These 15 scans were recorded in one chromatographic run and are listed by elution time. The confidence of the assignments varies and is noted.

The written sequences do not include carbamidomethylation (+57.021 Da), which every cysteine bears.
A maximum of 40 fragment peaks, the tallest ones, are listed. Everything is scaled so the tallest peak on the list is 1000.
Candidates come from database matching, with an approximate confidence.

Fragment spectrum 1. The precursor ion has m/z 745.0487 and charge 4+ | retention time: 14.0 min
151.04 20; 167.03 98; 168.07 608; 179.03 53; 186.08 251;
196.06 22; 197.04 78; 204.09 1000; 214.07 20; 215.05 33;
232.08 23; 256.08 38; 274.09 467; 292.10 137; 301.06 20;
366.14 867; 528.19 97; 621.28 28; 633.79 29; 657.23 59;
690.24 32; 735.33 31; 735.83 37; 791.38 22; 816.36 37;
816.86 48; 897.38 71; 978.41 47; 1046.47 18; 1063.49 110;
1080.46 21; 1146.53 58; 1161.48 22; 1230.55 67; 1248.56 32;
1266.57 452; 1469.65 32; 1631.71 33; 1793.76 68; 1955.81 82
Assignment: N(HexNAc4Hex5NeuAc1)GTAVCATNR
How sure: very likely, 90%
Alternative assignments: none
Mods: an N-glycan of composition HexNAc4Hex5NeuAc1 on N1
Theoretical neutral mass: 2976.1647 Da
Intensity explained: 88%
Bond coverage: 2 of 9
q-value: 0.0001
Observed mass: 2976.166 Da
What each peak is: y5 = 621.28, y7 = 791.38, HexNAc-2H2O = 168.07, HexNAc-H2O = 186.08, HexNAc = 204.09, NeuAc-H2O = 274.09, NeuAc = 292.10, HexHexNAc = 366.14, Hex2HexNAc = 528.19, Y1++ = 633.79, HexHexNAcNeuAc = 657.23, Y2++ = 735.33, Y3++ = 816.36, Y4++ = 897.38, Y5++ = 978.41, Y0 = 1063.49, Y1 = 1266.57, Y2 = 1469.65, Y3 = 1631.71, Y4 = 1793.76, Y5 = 1955.81, Y2++ 13C = 735.83, Y3++ 13C = 816.86

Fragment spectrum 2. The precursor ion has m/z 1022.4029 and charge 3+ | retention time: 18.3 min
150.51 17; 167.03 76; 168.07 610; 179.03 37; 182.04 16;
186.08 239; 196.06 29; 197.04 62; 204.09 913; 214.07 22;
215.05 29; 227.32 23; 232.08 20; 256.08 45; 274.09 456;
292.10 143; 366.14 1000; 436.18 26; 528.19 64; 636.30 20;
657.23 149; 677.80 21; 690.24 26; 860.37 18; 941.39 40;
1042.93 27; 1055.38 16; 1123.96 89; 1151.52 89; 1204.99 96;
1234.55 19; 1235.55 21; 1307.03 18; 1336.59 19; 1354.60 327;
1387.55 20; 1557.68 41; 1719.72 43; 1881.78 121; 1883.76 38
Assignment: CIN(HexNAc4Hex5NeuAc1)QSICEK
How sure: very likely, 90%
Alternative assignments: none
Mods: an N-glycan of composition HexNAc4Hex5NeuAc1 on N3
Theoretical neutral mass: 3064.1881 Da
Intensity explained: 85%
Bond coverage: 2 of 8
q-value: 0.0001
Observed mass: 3064.187 Da
What each peak is: y3 = 436.18, y5 = 636.30, HexNAc-2H2O = 168.07, HexNAc-H2O = 186.08, HexNAc = 204.09, NeuAc-H2O = 274.09, NeuAc = 292.10, HexHexNAc = 366.14, Hex2HexNAc = 528.19, HexHexNAcNeuAc = 657.23, Y1++ = 677.80, Y3++ = 860.37, Y4++ = 941.39, Y0 = 1151.52, Y1 = 1354.60, Y2 = 1557.68, Y3 = 1719.72, Y4 = 1881.78

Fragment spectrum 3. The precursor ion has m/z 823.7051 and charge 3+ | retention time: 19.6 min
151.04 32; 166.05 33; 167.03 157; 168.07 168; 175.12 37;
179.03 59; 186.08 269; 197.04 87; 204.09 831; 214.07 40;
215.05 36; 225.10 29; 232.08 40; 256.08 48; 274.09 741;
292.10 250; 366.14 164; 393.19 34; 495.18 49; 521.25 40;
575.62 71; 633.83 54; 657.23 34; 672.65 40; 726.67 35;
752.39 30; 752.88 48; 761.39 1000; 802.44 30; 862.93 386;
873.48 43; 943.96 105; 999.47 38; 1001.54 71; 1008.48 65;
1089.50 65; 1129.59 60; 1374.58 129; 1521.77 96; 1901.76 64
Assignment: APSHQQATTAGSPLR plus O-linked sugar of composition HexNAc1Hex1NeuAc2 (+947.323 Da), site not determined
How sure: very likely, 90%
Alternative assignments: none
Observed mass: 2468.093 Da
What each peak is: y1 = 175.12, y8 = 802.44, y9 = 873.48, y10 = 1001.54, y11 = 1129.59, y12++ = 633.83, b4 = 393.19, b5 = 521.25, HexNAc-2H2O = 168.07, HexNAc-H2O = 186.08, HexNAc = 204.09, NeuAc-H2O = 274.09, NeuAc = 292.10, HexHexNAc = 366.14, Y1+++ = 575.62, HexHexNAcNeuAc = 657.23, Y0++ = 761.39, Y1++ = 862.93, Y0 = 1521.77, int(SH) = 225.10

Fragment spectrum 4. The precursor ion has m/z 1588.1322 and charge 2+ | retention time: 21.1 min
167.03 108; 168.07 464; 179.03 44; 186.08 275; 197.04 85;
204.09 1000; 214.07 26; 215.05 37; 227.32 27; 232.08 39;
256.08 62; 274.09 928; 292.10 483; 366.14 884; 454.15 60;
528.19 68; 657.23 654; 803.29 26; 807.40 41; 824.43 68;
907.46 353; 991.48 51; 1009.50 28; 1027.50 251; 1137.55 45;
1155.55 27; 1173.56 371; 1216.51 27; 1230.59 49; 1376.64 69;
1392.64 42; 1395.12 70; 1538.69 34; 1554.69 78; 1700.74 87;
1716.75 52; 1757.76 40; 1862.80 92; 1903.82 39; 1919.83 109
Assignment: not identified
Observed mass: 3174.250 Da

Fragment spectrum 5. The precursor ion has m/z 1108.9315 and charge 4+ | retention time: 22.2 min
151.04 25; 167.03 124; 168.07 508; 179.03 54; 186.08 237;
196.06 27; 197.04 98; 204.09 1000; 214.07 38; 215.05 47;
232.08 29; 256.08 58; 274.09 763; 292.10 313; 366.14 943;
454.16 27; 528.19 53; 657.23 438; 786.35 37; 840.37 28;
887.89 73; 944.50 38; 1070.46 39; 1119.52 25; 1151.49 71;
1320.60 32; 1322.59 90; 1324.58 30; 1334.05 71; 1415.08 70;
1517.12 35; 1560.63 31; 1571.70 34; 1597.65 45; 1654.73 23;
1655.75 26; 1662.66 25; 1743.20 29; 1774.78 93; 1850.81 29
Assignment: unknown
Observed mass: 4431.697 Da

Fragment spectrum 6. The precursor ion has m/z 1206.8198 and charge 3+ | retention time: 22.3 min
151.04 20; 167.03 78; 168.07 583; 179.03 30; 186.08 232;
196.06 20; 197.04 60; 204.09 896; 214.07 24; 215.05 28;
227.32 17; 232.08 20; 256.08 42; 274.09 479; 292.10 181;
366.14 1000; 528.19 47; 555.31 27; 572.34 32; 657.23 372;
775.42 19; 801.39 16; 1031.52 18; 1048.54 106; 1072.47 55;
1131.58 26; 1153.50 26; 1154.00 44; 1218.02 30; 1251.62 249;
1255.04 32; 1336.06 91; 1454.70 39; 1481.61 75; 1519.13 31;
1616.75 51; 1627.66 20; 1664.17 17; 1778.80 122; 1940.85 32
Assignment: AFGSNPN(HexNAc5Hex6NeuAc2)LTK
How sure: very likely, 90%
Alternative assignments: none
Mods: an N-glycan of composition HexNAc5Hex6NeuAc2 on N7
Theoretical neutral mass: 3617.4396 Da
Intensity explained: 84%
Bond coverage: 2 of 9
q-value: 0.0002
Observed mass: 3617.438 Da
What each peak is: y5 = 572.34, b8 = 801.39, y5-NH3 = 555.31, HexNAc-2H2O = 168.07, HexNAc-H2O = 186.08, HexNAc = 204.09, NeuAc-H2O = 274.09, NeuAc = 292.10, HexHexNAc = 366.14, Hex2HexNAc = 528.19, HexHexNAcNeuAc = 657.23, Y0 = 1048.54, Y1 = 1251.62, Y2 = 1454.70, Y3 = 1616.75, Y4 = 1778.80, Y5 = 1940.85

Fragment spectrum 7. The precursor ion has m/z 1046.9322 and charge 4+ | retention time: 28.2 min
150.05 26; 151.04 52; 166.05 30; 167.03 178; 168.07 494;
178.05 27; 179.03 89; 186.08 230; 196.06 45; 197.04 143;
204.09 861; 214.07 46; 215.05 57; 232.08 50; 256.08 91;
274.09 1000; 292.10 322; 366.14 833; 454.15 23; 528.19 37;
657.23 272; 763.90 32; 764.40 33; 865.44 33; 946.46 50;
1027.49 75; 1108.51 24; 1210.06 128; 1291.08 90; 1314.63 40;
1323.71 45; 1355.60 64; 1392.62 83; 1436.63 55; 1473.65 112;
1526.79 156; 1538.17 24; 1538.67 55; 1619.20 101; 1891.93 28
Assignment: unassigned
Observed mass: 4183.700 Da

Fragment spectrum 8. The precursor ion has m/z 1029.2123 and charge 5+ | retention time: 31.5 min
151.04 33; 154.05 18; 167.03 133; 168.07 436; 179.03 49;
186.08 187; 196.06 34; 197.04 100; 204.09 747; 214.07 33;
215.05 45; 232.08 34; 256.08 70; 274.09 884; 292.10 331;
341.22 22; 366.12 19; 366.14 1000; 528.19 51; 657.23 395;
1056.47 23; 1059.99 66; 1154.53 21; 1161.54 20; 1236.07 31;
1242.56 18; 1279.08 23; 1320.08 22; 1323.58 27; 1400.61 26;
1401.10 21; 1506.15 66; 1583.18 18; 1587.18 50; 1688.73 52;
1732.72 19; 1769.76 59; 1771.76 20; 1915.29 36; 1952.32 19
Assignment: none found
Observed mass: 5141.025 Da

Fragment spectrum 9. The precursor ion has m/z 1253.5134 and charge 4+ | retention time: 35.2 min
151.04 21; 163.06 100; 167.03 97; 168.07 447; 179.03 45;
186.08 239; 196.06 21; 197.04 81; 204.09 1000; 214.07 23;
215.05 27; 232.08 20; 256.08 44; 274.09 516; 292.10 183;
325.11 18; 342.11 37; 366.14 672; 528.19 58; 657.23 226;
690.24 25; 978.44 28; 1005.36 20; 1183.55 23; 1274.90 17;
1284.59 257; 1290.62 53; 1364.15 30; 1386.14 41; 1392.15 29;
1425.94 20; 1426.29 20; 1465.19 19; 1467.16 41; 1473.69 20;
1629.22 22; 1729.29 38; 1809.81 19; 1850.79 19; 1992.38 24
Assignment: unidentified
Observed mass: 5010.024 Da

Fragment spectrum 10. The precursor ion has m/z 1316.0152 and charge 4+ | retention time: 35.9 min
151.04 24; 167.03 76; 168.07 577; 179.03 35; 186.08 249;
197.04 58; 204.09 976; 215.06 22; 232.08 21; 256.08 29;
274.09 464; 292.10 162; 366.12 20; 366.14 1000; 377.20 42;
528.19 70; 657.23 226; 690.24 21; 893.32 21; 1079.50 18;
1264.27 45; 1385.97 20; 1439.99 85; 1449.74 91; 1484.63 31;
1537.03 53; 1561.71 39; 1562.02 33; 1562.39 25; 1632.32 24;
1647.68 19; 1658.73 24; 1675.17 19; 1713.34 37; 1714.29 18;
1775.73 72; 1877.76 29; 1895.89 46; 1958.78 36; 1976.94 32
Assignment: unassigned
Observed mass: 5260.032 Da

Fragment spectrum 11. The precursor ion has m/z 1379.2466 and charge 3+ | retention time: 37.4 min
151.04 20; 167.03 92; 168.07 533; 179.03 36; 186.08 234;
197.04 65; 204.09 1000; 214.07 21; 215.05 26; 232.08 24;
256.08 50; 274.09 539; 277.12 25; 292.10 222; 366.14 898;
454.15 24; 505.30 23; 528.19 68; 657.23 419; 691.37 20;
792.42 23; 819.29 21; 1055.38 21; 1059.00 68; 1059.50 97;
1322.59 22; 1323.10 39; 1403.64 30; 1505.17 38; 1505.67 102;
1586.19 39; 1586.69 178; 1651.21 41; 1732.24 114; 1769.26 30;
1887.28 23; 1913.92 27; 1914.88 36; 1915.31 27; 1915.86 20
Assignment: FEVDSPVYNATWSASLK, glycosylated (about 2222 Da of glycan, composition uncertain)
How sure: very likely, 90%
Alternative assignments: none
Observed mass: 4134.718 Da
What each peak is: y5 = 505.30, y6 = 691.37, y7 = 792.42, b2 = 277.12, HexNAc-2H2O = 168.07, HexNAc-H2O = 186.08, HexNAc = 204.09, NeuAc-H2O = 274.09, NeuAc = 292.10, HexHexNAc = 366.14, Hex2HexNAc = 528.19, HexHexNAcNeuAc = 657.23, Y1++ = 1059.00, Y4++ = 1322.59, Y5++ = 1403.64, Y0 = 1913.92, Y1++ 13C = 1059.50, Y4++ 13C = 1323.10

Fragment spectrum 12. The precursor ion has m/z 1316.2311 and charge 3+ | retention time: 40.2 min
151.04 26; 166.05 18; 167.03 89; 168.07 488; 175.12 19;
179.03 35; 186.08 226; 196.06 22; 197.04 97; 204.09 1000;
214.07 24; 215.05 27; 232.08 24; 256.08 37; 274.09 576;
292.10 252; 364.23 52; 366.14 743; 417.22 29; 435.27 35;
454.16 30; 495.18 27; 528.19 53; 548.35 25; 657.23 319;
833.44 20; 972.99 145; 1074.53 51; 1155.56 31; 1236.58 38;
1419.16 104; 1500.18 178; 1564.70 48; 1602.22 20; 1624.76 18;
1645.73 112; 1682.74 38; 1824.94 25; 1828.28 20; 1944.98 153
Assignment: no confident match
Observed mass: 3945.671 Da

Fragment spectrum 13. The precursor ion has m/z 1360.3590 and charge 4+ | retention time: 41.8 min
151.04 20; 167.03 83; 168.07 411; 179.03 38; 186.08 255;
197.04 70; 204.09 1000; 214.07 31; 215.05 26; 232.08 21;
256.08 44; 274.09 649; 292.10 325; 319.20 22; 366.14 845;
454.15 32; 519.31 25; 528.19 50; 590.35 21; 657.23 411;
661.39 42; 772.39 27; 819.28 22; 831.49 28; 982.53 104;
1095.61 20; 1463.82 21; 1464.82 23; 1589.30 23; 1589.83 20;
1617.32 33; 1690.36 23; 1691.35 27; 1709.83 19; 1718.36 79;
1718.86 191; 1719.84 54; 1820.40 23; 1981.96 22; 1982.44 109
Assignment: unidentified
Observed mass: 5437.407 Da

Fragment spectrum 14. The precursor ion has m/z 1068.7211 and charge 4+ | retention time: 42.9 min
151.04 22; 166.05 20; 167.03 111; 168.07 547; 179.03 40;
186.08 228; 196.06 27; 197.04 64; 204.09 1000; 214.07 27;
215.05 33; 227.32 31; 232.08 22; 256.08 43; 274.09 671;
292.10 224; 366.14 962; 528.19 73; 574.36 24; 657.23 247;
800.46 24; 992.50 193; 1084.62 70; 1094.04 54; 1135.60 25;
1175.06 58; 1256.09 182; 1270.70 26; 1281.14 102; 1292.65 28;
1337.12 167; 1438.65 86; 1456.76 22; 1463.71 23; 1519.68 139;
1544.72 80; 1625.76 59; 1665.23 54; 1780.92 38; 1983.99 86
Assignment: IVGGTN(HexNAc4Hex5NeuAc1)SSWGEWPWQVSLQVK
How sure: very likely, 90%
Alternative assignments: none
Mods: an N-glycan of composition HexNAc4Hex5NeuAc1 on N6
Theoretical neutral mass: 4270.8575 Da
Intensity explained: 73%
Bond coverage: 4 of 20
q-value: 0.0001
Observed mass: 4270.855 Da
What each peak is: y5 = 574.36, y9 = 1084.62, y10 = 1270.70, y12 = 1456.76, HexNAc-2H2O = 168.07, HexNAc-H2O = 186.08, HexNAc = 204.09, NeuAc-H2O = 274.09, NeuAc = 292.10, HexHexNAc = 366.14, Hex2HexNAc = 528.19, HexHexNAcNeuAc = 657.23, Y1++ = 1281.14, Y3++ = 1463.71, Y4++ = 1544.72, Y5++ = 1625.76

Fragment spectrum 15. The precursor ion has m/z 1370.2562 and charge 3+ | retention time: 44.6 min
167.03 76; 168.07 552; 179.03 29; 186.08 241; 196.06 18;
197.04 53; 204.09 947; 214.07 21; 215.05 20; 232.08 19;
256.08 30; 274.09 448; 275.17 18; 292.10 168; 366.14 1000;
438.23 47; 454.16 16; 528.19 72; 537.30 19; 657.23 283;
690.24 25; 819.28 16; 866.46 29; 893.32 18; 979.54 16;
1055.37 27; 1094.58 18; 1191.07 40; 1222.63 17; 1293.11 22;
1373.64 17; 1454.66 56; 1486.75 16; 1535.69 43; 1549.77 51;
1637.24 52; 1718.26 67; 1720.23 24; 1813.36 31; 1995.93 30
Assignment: SLTFNETYQDISELVYGAK with an N-glycan of about 1931 Da, composition not settled
How sure: very likely, 90%
Alternative assignments: none
Observed mass: 4107.747 Da
What each peak is: y3 = 275.17, y4 = 438.23, y5 = 537.30, y8 = 866.46, y9 = 979.54, y10 = 1094.58, y11 = 1222.63, y13 = 1486.75, HexNAc-2H2O = 168.07, HexNAc-H2O = 186.08, HexNAc = 204.09, HexHexNAc = 366.14, Hex2HexNAc = 528.19, Y1++ = 1191.07, Y3++ = 1373.64, Y4++ = 1454.66, Y5++ = 1535.69

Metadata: Sample details: material: plasma. Proteolysis was carried out with trypsin. MS2 fragmentation method: HCD.